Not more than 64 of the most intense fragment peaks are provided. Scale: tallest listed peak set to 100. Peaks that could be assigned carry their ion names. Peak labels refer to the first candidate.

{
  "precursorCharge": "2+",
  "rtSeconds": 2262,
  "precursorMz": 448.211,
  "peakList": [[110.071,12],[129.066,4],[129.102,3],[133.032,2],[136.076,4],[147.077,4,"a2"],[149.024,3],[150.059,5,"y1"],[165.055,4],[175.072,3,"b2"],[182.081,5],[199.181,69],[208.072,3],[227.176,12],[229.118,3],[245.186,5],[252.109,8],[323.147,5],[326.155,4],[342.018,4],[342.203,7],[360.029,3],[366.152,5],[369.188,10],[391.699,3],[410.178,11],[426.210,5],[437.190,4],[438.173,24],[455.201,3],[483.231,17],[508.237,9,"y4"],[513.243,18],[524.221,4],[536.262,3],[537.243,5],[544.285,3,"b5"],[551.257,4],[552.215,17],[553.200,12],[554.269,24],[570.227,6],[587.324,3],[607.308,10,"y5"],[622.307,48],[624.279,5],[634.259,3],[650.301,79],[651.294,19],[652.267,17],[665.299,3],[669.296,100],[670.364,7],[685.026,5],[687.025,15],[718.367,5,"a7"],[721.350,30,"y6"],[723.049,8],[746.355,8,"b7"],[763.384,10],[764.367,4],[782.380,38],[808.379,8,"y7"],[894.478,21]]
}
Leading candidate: SSNVRAMM [fairly confident]
Mods: none | Monoisotopic mass: 894.4052 Da | Matched intensity: 11% | Protein: AP-1 complex subunit gamma-like 2 (AP1G2, O75843) | Taxon: Homo sapiens | Observed mass: 894.407 Da

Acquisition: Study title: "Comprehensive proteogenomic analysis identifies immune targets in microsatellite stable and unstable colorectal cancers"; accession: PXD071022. The sample originates from Homo sapiens. Conditions of this sample: material: primary tumor tissue (colon); clinical group: colorectal adenocarcinoma; extract: HLA class I peptides (W6/32 immunoprecipitation). Protease digestion: not performed. Tandem mass spectra were obtained on Orbitrap Ascend.